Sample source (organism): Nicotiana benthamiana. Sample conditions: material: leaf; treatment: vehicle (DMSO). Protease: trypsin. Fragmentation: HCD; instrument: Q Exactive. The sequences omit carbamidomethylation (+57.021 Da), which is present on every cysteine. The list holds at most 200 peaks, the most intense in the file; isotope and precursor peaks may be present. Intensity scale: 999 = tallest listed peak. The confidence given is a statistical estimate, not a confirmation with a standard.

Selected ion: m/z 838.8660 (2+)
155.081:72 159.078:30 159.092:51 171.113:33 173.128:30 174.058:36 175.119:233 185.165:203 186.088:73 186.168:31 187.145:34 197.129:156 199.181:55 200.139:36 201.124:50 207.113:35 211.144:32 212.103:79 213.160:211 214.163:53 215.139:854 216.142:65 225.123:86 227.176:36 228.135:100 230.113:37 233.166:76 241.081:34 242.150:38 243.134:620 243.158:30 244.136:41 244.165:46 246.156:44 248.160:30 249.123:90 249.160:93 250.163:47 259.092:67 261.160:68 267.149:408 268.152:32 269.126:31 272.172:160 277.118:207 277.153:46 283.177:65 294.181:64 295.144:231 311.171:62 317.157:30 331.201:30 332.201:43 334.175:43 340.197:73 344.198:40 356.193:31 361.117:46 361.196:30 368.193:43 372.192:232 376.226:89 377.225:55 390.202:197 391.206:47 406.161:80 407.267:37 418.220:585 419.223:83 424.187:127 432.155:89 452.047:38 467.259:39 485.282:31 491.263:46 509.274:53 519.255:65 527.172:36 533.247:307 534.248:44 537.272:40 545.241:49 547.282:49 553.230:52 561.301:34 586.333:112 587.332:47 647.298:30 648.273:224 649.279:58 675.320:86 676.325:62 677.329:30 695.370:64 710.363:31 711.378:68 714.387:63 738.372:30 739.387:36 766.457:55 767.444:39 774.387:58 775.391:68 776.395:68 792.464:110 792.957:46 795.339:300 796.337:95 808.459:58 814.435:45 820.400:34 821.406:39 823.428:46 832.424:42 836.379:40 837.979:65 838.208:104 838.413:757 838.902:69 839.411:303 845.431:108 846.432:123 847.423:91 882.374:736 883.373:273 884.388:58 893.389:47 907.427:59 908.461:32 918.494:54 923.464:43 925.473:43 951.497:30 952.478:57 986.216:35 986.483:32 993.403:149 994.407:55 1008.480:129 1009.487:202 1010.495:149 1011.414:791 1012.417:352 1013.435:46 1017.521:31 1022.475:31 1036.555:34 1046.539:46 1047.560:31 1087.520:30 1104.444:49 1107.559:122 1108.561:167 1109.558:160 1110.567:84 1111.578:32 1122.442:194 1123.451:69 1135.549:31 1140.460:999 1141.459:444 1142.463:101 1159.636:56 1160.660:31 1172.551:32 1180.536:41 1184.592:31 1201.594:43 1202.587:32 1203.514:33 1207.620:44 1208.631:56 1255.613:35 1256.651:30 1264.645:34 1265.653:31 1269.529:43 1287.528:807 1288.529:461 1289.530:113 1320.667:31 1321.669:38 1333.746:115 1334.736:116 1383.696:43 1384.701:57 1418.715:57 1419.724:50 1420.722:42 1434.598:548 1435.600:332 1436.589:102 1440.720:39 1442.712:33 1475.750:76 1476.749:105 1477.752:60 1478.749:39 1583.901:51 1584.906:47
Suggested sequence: EIFFEESFDDGWR
Confidence: firm, 99%
Alternative assignments: nothing close
Modified residues: none
Elemental formula: C78H101N17O25
Theoretical neutral mass: 1675.7155 Da
Precursor error: +1.2 ppm
Share of listed intensity explained: 51%
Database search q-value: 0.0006
Measured neutral mass: 1675.717 Da
Peptide ends: one end was not made by the enzyme
Stretches of unproven order: E1-I2, E6-S7
Peak labels:
175.119: y1 +R
361.196: y2 +W
418.220: y3 +G
533.247: y4 +D
648.273: y5 +D
795.339: y6 +F
1011.414: y8 +ES
1140.460: y9 +E
1287.528: y10 +F
1434.598: y11 +F
243.134: b2 +EI
390.202: b3 +F
537.272: b4 +F
993.403: y8-H2O
1122.442: y9-H2O
225.123: b2-H2O
372.192: b3-H2O
519.255: b4-H2O
215.139: a2
509.274: a4
233.166: int IF-CO
241.081: int EE-H2O
249.123: int FE-CO
259.092: int EE
261.160: int IF
267.149: int FF-CO
277.118: int FE
295.144: int FF
406.161: int FEE
424.187: int FFE
553.230: int FFEE
159.092: immonium W
216.142: a2 isotope
244.136: b2 isotope
268.152: int FF-CO isotope
391.206: b3 isotope
419.223: y3 isotope
534.248: y4 isotope
649.279: y5 isotope
796.337: y6 isotope
994.407: y8-H2O isotope
1012.417: y8 isotope
1123.451: y9-H2O isotope
1141.459: y9 isotope
1142.463: y9 2nd isotope
1288.529: y10 isotope
1289.530: y10 2nd isotope
1435.600: y11 isotope